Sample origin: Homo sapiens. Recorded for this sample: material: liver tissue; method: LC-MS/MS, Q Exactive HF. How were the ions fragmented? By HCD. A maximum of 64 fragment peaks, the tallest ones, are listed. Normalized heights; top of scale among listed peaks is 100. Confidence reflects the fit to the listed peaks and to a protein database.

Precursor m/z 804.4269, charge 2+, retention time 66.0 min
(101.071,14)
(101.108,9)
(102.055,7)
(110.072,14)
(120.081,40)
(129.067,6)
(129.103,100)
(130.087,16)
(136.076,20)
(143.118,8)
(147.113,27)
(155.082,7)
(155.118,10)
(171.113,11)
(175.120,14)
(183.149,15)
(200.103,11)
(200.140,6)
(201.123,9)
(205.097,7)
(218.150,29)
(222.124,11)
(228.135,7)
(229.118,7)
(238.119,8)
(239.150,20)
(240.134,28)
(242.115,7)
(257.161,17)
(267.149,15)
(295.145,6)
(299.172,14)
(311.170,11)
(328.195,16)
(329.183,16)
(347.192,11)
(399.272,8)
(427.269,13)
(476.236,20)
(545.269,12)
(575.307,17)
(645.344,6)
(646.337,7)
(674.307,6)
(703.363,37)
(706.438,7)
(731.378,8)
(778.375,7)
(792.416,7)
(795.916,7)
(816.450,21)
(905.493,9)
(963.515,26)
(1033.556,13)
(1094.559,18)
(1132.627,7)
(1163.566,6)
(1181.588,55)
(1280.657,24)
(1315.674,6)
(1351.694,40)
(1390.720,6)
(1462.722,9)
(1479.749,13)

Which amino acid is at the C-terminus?
Lysine, symbol K.

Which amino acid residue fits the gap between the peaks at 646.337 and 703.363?
The two peaks differ by 57.026; this matches glycine (G), residue mass 57.021.

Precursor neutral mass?
Mass (neutral) 1606.839 Da, computed as (m/z − 1.00728) × 2.

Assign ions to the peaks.
147.113  y1
218.150  y2
347.192  y3
476.236  y4
575.307  y5
646.337  y6
703.363  y7
816.450  y8
963.515  y9
1094.559  y10
1181.588  y11
1280.657  y12
1351.694  y13
1479.749  y14
257.161  b2
328.195  b3
427.269  b4
645.344  b6
792.416  b7
905.493  b8
1033.556  b10
1132.627  b11
1390.720  b13
731.378  b14++
129.103  y1-H2O
130.087  y1-NH3
200.140  y2-H2O
201.123  y2-NH3
329.183  y3-H2O
1163.566  y11-H2O
1462.722  y14-NH3
239.150  b2-H2O
240.134  b2-NH3
311.170  b3-NH3
101.108  a1
399.272  a4
795.916  precursor-NH3++
129.067  int GA
143.118  int AV-CO
171.113  int AV
200.103  int QA
228.135  int GAV
229.118  int VE
299.172  int QAV
101.071  imm. Q
102.055  imm. E
120.081  imm. F

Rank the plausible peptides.
* KQAVSMFLGAVEEAK (99%)

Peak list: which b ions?
b2, b3, b4, b6, b7, b8, b10, b11, b13 and b14.